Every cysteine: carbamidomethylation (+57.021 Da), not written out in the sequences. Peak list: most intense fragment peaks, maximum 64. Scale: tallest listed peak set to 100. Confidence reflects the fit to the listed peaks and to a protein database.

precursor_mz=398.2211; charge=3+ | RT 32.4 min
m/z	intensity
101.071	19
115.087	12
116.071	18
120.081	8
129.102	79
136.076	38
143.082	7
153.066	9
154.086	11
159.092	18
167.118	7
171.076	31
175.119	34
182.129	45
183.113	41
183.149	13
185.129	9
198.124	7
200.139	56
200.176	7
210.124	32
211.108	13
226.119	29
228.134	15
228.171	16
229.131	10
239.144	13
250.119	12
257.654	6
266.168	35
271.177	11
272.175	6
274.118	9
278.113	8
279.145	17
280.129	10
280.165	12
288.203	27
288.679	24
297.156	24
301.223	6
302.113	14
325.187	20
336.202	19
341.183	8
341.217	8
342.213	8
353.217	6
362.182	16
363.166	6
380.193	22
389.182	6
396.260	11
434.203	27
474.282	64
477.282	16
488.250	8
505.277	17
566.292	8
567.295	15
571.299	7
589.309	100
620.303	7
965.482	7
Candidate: VKNYVDWIR (0.99)
Modified residues: none; Elemental formula: C56H85N15O14; Monoisotopic mass: 1191.6400 Da; Error: +1.2 ppm; Neutral mass: 1191.641 Da; Residues whose order the peaks leave open: V1-K2
Peaks accounted for: 136.076 Y immonium, 159.092 W immonium, 175.119 y1, 200.176 a2, 228.171 b2, 229.131 y3-NH3++, 271.177 y2-NH3, 288.203 y2, 325.187 b3-NH3, 342.213 b3, 474.282 y3, 477.282 a4, 488.250 b4-NH3, 505.277 b4, 571.299 y4-H2O, 589.309 y4, 965.482 y7

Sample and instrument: Digestion of the proteins employed trypsin. The experiment used Q Exactive HF-X as its mass spectrometer.